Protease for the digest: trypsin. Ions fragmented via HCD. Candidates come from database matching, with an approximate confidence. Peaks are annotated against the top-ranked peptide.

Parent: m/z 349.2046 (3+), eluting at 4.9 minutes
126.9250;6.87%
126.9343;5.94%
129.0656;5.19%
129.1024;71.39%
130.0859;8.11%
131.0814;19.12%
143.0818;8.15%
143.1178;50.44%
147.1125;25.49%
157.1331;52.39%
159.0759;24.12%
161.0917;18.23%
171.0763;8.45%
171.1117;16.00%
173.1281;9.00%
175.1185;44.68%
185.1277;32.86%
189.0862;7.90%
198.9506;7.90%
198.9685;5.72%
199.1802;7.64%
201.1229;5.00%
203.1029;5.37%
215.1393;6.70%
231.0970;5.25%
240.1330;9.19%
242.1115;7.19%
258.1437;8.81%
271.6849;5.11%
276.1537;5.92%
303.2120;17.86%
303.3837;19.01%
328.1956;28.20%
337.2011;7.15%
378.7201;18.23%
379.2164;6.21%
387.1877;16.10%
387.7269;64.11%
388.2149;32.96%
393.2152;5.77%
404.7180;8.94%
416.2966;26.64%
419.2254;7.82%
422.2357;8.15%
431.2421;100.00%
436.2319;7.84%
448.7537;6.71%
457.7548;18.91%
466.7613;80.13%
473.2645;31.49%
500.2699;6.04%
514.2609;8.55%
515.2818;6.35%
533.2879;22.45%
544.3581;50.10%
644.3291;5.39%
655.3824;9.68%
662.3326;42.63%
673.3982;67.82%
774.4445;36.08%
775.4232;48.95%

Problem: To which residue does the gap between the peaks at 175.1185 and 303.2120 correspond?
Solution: Difference 128.0935, in line with lysine (K) (residue mass 128.0950).

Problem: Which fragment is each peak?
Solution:
| m/z | ion |
|---|---|
| 175.12 | y1 |
| 303.21 | y2 |
| 416.30 | y3 |
| 544.36 | y4 |
| 673.40 | y5 |
| 337.20 | y5²⁺ |
| 774.44 | y6 |
| 387.73 | y6²⁺ |
| 431.24 | y7²⁺ |
| 466.76 | y8²⁺ |
| 185.13 | b2 |
| 655.38 | y5-H2O |
| 328.20 | y5-H2O²⁺ |
| 378.72 | y6-H2O²⁺ |
| 379.22 | y6-NH3²⁺ |
| 422.24 | y7-H2O²⁺ |
| 457.75 | y8-H2O²⁺ |
| 157.13 | a2 |
| 131.08 | internal-AS-CO |
| 159.08 | internal-AS |
| 161.09 | internal-ST-CO |
| 171.08 | internal-ST-H2O |
| 189.09 | internal-ST |
| 203.10 | internal-TE-CO |
| 231.10 | internal-TE |

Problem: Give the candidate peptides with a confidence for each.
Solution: {"IASTEQLKR": 0.99}

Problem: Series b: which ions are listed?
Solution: b2.

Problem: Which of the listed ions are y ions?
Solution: y1, y2, y3, y4, y5, y6, y7 and y8.